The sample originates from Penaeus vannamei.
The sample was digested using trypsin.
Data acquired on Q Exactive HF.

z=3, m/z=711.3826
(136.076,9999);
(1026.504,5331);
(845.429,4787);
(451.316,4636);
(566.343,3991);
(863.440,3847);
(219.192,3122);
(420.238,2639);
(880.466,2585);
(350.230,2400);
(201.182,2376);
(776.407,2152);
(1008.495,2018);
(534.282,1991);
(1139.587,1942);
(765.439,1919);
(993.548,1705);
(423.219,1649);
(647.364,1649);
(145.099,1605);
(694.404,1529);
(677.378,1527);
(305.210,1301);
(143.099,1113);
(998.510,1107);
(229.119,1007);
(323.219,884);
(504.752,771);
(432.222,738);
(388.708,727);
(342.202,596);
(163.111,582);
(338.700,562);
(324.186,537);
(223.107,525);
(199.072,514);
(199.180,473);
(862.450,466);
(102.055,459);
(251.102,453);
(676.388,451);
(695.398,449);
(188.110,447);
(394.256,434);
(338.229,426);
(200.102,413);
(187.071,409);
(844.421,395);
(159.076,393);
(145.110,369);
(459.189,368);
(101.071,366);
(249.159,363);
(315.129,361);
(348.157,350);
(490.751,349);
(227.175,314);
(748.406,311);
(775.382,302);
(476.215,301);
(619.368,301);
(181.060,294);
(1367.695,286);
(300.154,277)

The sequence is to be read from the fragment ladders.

The precursor ion (m/z 711.3826, charge 3+) has a neutral mass of 2131.126 Da.

Series: y; read from: C-terminus; start: water plus a proton (19.018):
y1 451.316: +432.298 = K(+304.21)
y2 566.343: +115.027 = D
y3 694.404: +128.061 = Q
y4 765.439: +71.035 = A
y5 880.466: +115.027 = D
y6 993.548: +113.082 = L/I
MH+ exceeds the last y ion by 1138.59, corresponding to unidentified residues

b ladder (N-terminus first), start = proton (1.007):
b1 420.238: +419.231 = maybe D, after taking off the terminal +304.21
b2 534.282: +114.044 = N
b3 647.364: +113.082 = L/I
b4 776.407: +129.043 = E
b5 863.440: +87.033 = S
b6 1026.504: +163.064 = Y
b7 1139.587: +113.083 = L/I
b9 1367.695: +228.108 = a gap that may be D + L/I, or E + V, or M + P (this step gives no order)

The steps fix [gap 419.231]NLESYLLDAQDK(itraq8), where a mass stands for residues that they leave open. Mass does not tell L from I, so L stands for either.

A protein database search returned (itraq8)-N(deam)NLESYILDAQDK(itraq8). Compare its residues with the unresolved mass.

(itraq8)-N(deam) weighs 419.232, for the gap of 419.231.
Calculated mass 2131.126 Da; observed 2131.126 Da.

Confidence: confident, 98%
Fragment matches: immonium Y 136.076 | b6 1026.504 | b5-H2O 845.429 | y1 451.316 | y2 566.343 | b5 863.440 | b1 420.238 | y5 880.466 | b4 776.407 | b6-H2O 1008.495 | b2 534.282 | b7 1139.587 | y4 765.439 | y6 993.548 | b3 647.364 | y3 694.404 | y3-NH3 677.378 | whole tag 305.210 | a6 998.510 | int. LD 229.119 | y5-NH3++ 432.222 | int. ILD 342.202 | y3-H2O++ 338.700 | int. SY-CO 223.107 | int. IL-CO 199.180 | y5-H2O 862.450 | immonium E 102.055 | int. SY 251.102 | y3-H2O 676.388 | int. AQ 200.102 | int. DA 187.071 | int. DA-CO 159.076 | immonium Q 101.071 | int. DAQ 315.129 | int. IL 227.175 | y4-NH3 748.406 | a3 619.368 | b9 1367.695 | int. LDA 300.154